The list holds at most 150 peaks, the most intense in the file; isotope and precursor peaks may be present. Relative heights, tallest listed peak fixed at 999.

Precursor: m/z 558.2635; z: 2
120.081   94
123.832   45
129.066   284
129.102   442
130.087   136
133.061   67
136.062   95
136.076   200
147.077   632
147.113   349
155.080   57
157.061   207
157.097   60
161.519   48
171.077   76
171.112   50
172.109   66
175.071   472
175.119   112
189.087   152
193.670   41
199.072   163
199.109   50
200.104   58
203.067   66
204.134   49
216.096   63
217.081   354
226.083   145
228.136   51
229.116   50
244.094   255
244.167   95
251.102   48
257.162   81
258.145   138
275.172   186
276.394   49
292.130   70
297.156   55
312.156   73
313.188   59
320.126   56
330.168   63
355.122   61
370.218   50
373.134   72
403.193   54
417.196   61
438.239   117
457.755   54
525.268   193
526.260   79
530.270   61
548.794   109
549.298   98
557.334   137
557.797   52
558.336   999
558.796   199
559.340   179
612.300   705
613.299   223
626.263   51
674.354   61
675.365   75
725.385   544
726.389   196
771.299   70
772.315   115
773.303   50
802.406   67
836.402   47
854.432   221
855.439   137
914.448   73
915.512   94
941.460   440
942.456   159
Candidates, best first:
- SSSELSSYQK	very high
Molecular formula: C46H74N12O20 | Theoretical neutral mass: 1114.5142 Da | Mass error: -1.6 ppm | Explained intensity: 60% | Measured neutral mass: 1114.512 Da | Residues the ladder does not order: none
Assignments: 129.102 y1-H2O | 130.087 y1-NH3 | 136.076 imm(Y) | 147.077 a2 | 147.113 y1 | 157.061 b2-H2O | 175.071 b2 | 189.087 internal SE-CO | 199.072 internal SE-H2O | 217.081 internal SE | 244.094 b3-H2O | 251.102 internal SY | 257.162 y2-H2O | 258.145 y2-NH3 | 275.172 y2 | 292.130 internal YQ | 312.156 internal SEL-H2O | 330.168 internal SEL | 373.134 b4-H2O | 417.196 internal SSEL | 438.239 y3 | 525.268 y4 | 612.300 y5 | 613.299 y5 13C | 725.385 y6 | 726.389 y6 13C | 854.432 y7 | 855.439 y7 13C | 941.460 y8 | 942.456 y8 13C

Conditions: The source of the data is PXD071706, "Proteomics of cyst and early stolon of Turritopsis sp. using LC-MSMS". Sample details: organism: Turritopsis sp; material: early stolon; treatment: mechanical injury. Proteins were digested with trypsin. Spectra from LTQ Orbitrap, fragmentation method HCD.